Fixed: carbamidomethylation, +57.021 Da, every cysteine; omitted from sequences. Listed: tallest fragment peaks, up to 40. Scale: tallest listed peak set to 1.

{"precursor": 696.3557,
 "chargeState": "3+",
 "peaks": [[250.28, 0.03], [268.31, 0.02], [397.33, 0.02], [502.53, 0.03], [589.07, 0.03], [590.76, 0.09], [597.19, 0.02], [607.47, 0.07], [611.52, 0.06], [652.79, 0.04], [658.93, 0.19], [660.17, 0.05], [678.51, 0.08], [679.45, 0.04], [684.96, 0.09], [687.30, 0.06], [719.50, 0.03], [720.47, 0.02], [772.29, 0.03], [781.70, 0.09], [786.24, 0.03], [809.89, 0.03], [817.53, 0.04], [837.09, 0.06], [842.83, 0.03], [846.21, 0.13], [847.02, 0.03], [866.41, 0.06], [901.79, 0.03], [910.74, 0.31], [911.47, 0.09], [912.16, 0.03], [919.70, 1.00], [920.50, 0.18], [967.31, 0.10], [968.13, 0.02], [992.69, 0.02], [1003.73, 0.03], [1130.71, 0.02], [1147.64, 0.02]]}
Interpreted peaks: y2+ +IK(+8.01) at 268.31 | y6+ at 719.50 | y7+ +F at 866.41 | y8++ +H at 502.53 | y13++ at 781.70 | y15++ +FE at 919.70 | y16+++ +K(+8.01) at 658.93 | b10++ at 611.52 | b11++ +F at 684.96 | b15++ at 910.74 | b16++ +I at 967.31 | y14++ or b14++ at 846.21
Top candidate: LK(+8.01)FENESVEHFANHEIK(+8.01)
Match probability: 50%
Not ruled out: LK(+8.01)FENESVEHFANHELK(+8.01) (prob. 50%)
I/L variants: identical fragment masses.
Observed mass: 2086.045 Da

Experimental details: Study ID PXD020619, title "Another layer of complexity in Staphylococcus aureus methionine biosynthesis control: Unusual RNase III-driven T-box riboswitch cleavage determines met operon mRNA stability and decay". Derived from Staphylococcus aureus subsp. aureus str. Newman. The sample: strain: Newman; material: cells; medium: chemically defined medium without methionine; treatment: methionine addition after methionine deprivation; dose: 10 mM methionine. Digestion was done with trypsin. Expect fragment mass errors of up to 0.5 m/z.